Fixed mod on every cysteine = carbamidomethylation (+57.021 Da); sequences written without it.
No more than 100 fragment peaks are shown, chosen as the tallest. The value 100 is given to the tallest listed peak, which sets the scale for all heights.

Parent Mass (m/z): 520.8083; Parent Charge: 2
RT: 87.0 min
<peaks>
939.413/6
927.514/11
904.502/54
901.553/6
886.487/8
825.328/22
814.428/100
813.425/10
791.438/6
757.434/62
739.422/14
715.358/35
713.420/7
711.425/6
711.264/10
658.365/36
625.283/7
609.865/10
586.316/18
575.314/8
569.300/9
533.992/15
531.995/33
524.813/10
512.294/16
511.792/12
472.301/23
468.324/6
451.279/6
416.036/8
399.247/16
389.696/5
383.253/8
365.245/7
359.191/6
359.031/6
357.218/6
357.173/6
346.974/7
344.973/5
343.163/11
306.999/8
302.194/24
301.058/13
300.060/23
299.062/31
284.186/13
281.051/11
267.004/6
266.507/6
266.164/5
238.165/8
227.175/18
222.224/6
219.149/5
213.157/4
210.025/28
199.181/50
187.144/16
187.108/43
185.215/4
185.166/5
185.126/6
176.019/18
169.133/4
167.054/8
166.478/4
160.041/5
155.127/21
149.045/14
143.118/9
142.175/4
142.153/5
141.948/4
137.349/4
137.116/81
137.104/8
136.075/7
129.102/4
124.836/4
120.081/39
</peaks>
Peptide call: K[+8.0142]FVADGIFK[+8.0142]
Estimated confidence: very strong
Mods: a heavy SILAC label on K1 and a heavy SILAC label on K9; Chemical formula: C38[13C]12H77N7[15N]4O12; Calculated monoisotopic mass: 1039.6037 Da; Precursor mass error: -1.6 ppm; Matched intensity: 34%; Bond coverage: 6 of 8; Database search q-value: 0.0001; Source protein: Small ribosomal subunit protein uS3 (RPS3, P23396); Location: 10-18; Species: Homo sapiens; Observed mass: 1039.602 Da; Stretches of unproven order: A4-D5, G6-I7
Annotation: 120.081 F immonium, 137.116 y1-H2O, 155.127 y1, 284.186 b2, 302.194 y2, 343.163 internal VADG, 365.245 b3-H2O, 383.253 b3, 472.301 y4, 512.294 precursor-NH3++, 658.365 y6, 711.425 a7, 739.422 b7, 757.434 y7, 886.487 b8, 904.502 y8

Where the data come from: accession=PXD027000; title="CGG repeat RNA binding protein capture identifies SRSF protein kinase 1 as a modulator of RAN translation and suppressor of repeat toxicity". Source species: Homo sapiens. The study captures proteins bound to CGG repeat RNA inside cells to find regulators of repeat-associated non-AUG (RAN) translation in FXTAS. HEK293T cells were SILAC-labelled, with light cells expressing a PP7-tagged AUG-nLuc control RNA, medium cells a CGG100 repeat RNA and heavy cells a GGGGCC70 repeat RNA. Tagged RNAs were pulled down via FLAG-tagged PP7 coat protein under basal conditions or after thapsigargin-induced stress, in two independent experiments. Experimental condition: strain: HEK293T; material: cells; extract: FLAG pull-down of PP7-tagged RNA. Protease for the digest: trypsin. How were the spectra acquired? On Orbitrap Fusion, using HCD.